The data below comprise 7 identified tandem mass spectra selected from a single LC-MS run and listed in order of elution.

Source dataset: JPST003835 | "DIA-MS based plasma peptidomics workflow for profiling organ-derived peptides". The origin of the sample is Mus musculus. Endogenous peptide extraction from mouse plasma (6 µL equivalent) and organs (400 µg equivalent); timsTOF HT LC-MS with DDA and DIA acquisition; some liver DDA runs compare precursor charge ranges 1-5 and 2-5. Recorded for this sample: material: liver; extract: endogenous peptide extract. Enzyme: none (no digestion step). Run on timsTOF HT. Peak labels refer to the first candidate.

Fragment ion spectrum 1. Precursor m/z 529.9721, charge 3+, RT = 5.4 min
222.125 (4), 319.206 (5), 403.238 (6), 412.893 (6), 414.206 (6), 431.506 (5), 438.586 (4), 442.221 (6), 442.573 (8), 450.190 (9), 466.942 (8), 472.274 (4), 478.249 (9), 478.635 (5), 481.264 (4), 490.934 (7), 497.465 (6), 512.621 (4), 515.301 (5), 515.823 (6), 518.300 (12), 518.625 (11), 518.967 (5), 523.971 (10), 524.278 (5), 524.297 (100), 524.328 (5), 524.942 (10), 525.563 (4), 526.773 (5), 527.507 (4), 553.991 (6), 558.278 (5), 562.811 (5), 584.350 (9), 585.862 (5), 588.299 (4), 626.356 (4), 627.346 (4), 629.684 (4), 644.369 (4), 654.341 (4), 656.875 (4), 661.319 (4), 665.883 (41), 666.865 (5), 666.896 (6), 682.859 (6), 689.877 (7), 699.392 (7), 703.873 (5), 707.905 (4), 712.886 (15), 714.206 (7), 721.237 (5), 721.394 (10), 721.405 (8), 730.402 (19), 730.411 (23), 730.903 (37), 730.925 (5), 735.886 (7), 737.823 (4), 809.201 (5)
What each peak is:
y9^2+	515.82
precursor-H2O^3+	523.97
precursor-NH3^3+	524.30
y10^2+	584.35
b10-H2O^2+	626.36
y11-H2O^2+	656.88
y11^2+	665.88
b12-NH3^2+	712.89
b12^2+	721.39
y12^2+	730.40
Best match: KEYHRLQSKVTAK
Certainty: 0.90
Other contenders: none close
Mods: none; Share of listed intensity explained: 38%; Species: Mus musculus; Neutral mass: 1586.894 Da

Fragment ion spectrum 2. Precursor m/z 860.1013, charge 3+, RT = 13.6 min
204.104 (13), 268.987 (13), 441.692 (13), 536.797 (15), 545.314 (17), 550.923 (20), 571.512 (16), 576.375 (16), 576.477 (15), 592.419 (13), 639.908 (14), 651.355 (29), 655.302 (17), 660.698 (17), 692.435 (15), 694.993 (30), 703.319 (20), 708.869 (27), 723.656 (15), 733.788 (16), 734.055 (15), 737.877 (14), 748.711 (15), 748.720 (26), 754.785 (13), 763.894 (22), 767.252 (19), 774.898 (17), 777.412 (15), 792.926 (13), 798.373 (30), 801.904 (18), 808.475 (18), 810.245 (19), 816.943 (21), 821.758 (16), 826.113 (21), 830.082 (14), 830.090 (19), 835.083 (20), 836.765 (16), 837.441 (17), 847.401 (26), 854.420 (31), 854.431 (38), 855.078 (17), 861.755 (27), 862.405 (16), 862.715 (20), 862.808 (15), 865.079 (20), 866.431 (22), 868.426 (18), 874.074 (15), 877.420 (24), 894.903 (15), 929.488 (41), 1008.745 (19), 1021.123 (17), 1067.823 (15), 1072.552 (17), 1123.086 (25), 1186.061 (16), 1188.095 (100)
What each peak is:
b12^2+	651.36
y13^2+	703.32
b13^2+	708.87
b15^2+	801.90
y23^3+	821.76
precursor-NH3^3+	854.42
y8	877.42
b17^2+	929.49
b22^2+	1188.10
Best match: DKGDKKTITVSQDEGVRPSTTMQG
Certainty: 0.90
Other contenders: none close
Mods: none; Share of listed intensity explained: 23%; Neutral mass: 2577.282 Da

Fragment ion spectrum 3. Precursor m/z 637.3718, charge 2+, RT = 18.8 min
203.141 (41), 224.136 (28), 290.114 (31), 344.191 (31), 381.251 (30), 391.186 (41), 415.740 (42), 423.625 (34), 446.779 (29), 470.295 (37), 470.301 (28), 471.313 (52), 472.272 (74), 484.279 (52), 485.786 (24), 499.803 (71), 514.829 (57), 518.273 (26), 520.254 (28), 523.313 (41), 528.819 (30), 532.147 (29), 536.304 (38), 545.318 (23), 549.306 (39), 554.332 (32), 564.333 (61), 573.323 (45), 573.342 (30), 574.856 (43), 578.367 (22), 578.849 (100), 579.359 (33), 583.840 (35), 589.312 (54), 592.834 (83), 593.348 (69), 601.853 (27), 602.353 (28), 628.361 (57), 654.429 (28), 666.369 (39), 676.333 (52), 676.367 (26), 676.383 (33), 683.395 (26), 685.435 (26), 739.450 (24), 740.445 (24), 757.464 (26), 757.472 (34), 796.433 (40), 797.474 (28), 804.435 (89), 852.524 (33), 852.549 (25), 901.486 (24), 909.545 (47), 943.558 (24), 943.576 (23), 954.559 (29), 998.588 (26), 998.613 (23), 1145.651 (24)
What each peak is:
y2	203.14
internal GKAS	344.19
internal PGLL	381.25
y5	470.30
y11^2+	499.80
b6	518.27
b12^2+	536.30
y12-H2O^2+	564.33
y12^2+	573.34
b13-H2O^2+	583.84
b7	589.31
b13^2+	592.83
precursor-H2O^2+	628.36
b8	676.33
y7	685.44
b9	804.44
b10	901.49
y11	998.59
y12	1145.65
Best match: GAFGGKASKPGLLA
Certainty: 0.99
Other contenders: none close
Mods: none; Share of listed intensity explained: 34%; Species: Mus musculus; Neutral mass: 1272.729 Da

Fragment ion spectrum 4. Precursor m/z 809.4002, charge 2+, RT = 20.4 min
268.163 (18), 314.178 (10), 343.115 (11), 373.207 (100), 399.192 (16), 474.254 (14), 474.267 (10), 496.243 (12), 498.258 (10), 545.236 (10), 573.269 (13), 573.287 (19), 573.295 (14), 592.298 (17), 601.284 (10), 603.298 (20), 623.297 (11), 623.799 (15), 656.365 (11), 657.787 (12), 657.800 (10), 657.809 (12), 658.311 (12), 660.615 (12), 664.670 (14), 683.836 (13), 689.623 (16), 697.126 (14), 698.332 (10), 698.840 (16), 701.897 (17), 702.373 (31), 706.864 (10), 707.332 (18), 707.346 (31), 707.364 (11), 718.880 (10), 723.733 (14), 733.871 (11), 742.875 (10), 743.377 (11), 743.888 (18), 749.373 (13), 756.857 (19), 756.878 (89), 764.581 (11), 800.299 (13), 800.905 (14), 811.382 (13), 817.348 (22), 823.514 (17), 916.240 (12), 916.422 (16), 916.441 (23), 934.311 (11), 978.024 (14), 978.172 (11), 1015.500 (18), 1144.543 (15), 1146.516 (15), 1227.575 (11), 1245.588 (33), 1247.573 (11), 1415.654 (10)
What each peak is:
internal PAV	268.16
y4	373.21
y5	474.25
b5	573.29
y6	603.30
b11^2+	623.30
b11^2+ 13C	623.80
b13-H2O^2+	698.33
b13-NH3^2+	698.84
y7	702.37
b13^2+	707.35
b14^2+	756.88
b7	817.35
b8	916.42
b9	1015.50
b10	1144.54
b11-H2O	1227.58
b11	1245.59
Best match: LKDSEEDVVETPAVS
Certainty: 0.99
Other contenders: none close
Mods: none; Share of listed intensity explained: 45%; Species: Mus musculus; Neutral mass: 1616.786 Da

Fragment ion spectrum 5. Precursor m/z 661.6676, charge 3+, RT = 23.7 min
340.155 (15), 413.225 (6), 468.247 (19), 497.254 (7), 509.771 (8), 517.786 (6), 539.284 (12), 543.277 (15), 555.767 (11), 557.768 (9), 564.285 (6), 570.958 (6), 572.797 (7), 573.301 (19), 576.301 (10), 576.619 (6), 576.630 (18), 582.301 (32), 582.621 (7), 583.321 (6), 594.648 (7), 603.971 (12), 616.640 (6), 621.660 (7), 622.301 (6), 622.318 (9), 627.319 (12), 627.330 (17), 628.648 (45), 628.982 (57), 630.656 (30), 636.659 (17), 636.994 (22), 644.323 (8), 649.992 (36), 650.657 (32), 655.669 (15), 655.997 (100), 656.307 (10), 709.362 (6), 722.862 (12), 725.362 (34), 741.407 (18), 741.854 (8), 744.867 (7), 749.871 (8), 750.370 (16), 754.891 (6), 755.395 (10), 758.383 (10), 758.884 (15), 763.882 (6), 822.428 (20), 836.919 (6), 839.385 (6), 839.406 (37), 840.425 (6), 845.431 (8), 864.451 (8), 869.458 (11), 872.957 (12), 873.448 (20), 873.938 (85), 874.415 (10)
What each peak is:
y3	340.16
y4	468.25
y5	539.28
y9^2+	557.77
b10-NH3^2+	564.29
b10^2+	572.80
y16^3+	628.65
y16^3+ 13C	628.98
precursor-H2O^3+	655.67
precursor-NH3^3+	656.00
b12^2+	722.86
y6	725.36
b7	741.41
b13-NH3^2+	749.87
y13-H2O^2+	754.89
y13-H2O^2+ 13C	755.40
b13^2+	758.38
b13^2+ 13C	758.88
y13^2+	763.88
b14^2+	822.43
y14-NH3^2+	836.92
y7	839.41
y14^2+	845.43
b15-NH3^2+	864.45
b8	869.46
b15^2+	872.96
y15^2+	873.94
Best match: VHGYKGVQFQNWAKTYG
Certainty: 0.99
Other contenders: none close
Mods: none; Share of listed intensity explained: 56%; Species: Mus musculus; Neutral mass: 1981.981 Da

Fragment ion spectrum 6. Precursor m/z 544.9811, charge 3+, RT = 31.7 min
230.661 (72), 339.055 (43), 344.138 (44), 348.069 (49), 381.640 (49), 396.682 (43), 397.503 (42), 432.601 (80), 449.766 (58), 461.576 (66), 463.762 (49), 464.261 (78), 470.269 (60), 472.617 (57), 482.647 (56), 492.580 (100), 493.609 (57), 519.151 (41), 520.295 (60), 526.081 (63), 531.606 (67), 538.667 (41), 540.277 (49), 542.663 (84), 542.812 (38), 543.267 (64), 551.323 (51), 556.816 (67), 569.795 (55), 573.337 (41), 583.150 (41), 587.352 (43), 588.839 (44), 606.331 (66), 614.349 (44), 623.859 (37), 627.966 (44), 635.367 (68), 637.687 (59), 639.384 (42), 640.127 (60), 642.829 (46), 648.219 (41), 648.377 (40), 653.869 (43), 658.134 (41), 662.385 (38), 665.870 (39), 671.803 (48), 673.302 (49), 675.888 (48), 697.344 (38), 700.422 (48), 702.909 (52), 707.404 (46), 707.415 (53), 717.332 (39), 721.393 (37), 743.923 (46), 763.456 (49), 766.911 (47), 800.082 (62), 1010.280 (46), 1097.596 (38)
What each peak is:
b7^2+	463.76
y4	551.32
b5	635.37
b11-NH3^2+	653.87
b11^2+	662.39
y6	707.40
b12^2+	743.92
b6	763.46
Best match: AFRLFKYGVQLYK
Certainty: 0.90
Other contenders: none close
Mods: none; Share of listed intensity explained: 12%; Species: Mus musculus; Neutral mass: 1631.921 Da

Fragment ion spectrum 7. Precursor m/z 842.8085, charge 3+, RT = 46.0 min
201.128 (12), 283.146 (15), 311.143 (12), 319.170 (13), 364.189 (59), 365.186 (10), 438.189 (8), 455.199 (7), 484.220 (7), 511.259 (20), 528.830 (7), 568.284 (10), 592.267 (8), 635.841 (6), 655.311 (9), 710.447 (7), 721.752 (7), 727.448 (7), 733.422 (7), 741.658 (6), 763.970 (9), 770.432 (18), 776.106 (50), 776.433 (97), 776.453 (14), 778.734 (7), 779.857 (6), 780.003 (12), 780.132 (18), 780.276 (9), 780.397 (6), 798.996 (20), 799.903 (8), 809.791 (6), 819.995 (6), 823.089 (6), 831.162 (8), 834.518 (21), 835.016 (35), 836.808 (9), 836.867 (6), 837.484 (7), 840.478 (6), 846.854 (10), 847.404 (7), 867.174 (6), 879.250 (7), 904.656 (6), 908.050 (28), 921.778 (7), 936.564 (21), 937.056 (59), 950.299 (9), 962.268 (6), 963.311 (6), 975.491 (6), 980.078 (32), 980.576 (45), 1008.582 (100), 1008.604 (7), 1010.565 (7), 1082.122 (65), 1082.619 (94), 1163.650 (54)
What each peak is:
b2	201.13
b3	364.19
internal YFGS	455.20
b4	511.26
b5	568.28
b6	655.31
y19^3+	721.75
y20^3+	776.11
y20^3+ 13C	776.43
y13^2+	799.00
y14^2+	834.52
y14^2+ 13C	835.02
precursor-H2O^3+	836.81
y15^2+	908.05
y16^2+	936.56
y17^2+	980.08
y17^2+ 13C	980.58
y18^2+	1008.58
y19^2+	1082.12
y19^2+ 13C	1082.62
y20^2+	1163.65
Best match: TVYFGSGFAAPFFIVRHQLLKK
Certainty: 0.90
Other contenders: none close
Mods: none; Share of listed intensity explained: 66%; Species: Mus musculus; Neutral mass: 2525.404 Da